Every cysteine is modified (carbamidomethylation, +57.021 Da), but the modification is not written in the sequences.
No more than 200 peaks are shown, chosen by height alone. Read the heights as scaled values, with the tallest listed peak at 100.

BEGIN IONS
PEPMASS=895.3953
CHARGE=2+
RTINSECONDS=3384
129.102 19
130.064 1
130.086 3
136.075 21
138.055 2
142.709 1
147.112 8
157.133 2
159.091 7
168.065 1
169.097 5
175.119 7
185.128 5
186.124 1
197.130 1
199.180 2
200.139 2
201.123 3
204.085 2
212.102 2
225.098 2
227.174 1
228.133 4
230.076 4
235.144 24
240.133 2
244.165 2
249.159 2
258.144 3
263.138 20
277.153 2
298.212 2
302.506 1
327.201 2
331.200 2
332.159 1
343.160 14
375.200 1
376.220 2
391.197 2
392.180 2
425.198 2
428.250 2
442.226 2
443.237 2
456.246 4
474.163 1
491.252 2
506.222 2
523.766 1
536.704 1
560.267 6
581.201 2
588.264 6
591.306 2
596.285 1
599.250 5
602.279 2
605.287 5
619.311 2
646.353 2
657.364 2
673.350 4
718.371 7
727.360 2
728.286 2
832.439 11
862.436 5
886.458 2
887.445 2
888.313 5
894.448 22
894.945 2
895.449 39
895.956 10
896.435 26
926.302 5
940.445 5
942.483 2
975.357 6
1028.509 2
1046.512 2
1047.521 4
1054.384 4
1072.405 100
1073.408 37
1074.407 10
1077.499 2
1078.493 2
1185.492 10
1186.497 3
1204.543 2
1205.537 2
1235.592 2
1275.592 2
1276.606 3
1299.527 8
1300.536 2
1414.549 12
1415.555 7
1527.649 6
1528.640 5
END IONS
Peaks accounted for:
ion	m/z
y1 +K	147.112
y4 +CYE	599.250
y5 +E	728.286
y6 +C	888.313
y7 +S	975.357
y8 +P	1072.405
y8++	536.704
y9 +L	1185.492
y10 +N	1299.527
y11 +D	1414.549
y12 +L	1527.649
b2 +VY	263.138
b3 +L	376.220
b4 +D	491.252
b5 +N	605.287
b6 +L	718.371
y1-H2O	129.102
y1-NH3	130.086
y2-H2O	258.144
y8-H2O	1054.384
b5-NH3	588.264
a2	235.144
NL-CO internal	200.139
NL internal	228.133
DN internal	230.076
YL-CO internal	249.159
YL internal	277.153
LDN internal	343.160
YLD internal	392.180
LDNL internal	456.246
PSCE internal	474.163
YLDN internal	506.222
immonium Y	136.075
y8 isotope	1073.408
y8 2nd isotope	1074.407
y9 isotope	1186.497
y10 isotope	1300.536
y11 isotope	1415.555
y12 isotope	1528.640
Peptide matches:
- VYLDNLPSCECYEK 99%
Elemental formula: C77H116N18O27S2 | Backbone bonds with an ion: 10 of 13 | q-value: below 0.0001 | Measured neutral mass: 1788.776 Da | Order not shown by the fragments: V1-Y2, C11-E13

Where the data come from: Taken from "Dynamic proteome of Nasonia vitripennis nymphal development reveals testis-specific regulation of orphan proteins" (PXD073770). The material is from Nasonia vitripennis. The proteins were cleaved with trypsin. MS instrument: Q Exactive HF.